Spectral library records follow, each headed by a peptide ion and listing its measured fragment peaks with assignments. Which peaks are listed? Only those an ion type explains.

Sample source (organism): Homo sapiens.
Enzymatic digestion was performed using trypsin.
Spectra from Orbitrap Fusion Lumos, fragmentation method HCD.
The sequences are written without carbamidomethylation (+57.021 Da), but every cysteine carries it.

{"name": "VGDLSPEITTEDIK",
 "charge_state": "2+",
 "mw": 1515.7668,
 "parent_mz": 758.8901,
 "peakList": [[1132.57, 37, "y10"], [1045.54, 100, "y9"], [948.49, 8, "y8"], [819.45, 11, "y7"], [706.36, 18, "y6"], [605.31, 8, "y5"], [523.27, 11, "y9++"], [472.24, 6, "b5"], [454.23, 6, "b5-H2O"], [373.17, 7, "GDLS internal"], [357.21, 12, "y3-H2O"], [340.19, 9, "PEI internal"], [314.13, 10, "SPE internal"], [272.12, 45, "b3"], [260.20, 7, "y2"], [227.10, 9, "PE internal"], [201.12, 10, "LS internal"], [157.10, 7, "b2"], [129.10, 13, "a2"]]}
Certainty: 0.99

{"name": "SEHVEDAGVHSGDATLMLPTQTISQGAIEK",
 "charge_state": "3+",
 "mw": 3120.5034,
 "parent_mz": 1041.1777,
 "peakList": [[1849.84, 13, "b18"], [1736.76, 7, "b17"], [1516.80, 8, "y14"], [1385.76, 15, "y13"], [1272.68, 100, "y12"], [1254.66, 8, "y12-H2O"], [1175.62, 9, "y11"], [1074.57, 7, "y10"], [1061.47, 7, "b10"], [946.52, 15, "y9"], [925.42, 11, "b18++"], [924.41, 10, "b9"], [868.88, 22, "b17++"], [845.47, 10, "y8"], [803.36, 38, "b16++"], [794.35, 28, "b16-H2O++"], [746.82, 36, "b15++"], [737.81, 51, "b15-H2O++"], [732.39, 21, "y7"], [696.29, 16, "b14++"], [660.78, 8, "b13++"], [636.84, 12, "y12++"], [582.25, 7, "b5"], [517.30, 9, "y5"], [453.21, 11, "b4"], [428.21, 7, "PTQT internal"], [354.14, 20, "b3"], [336.13, 6, "b3-H2O"], [327.17, 6, "PTQ internal"], [309.15, 6, "PTQ-H2O internal"]]}
Certainty: 0.99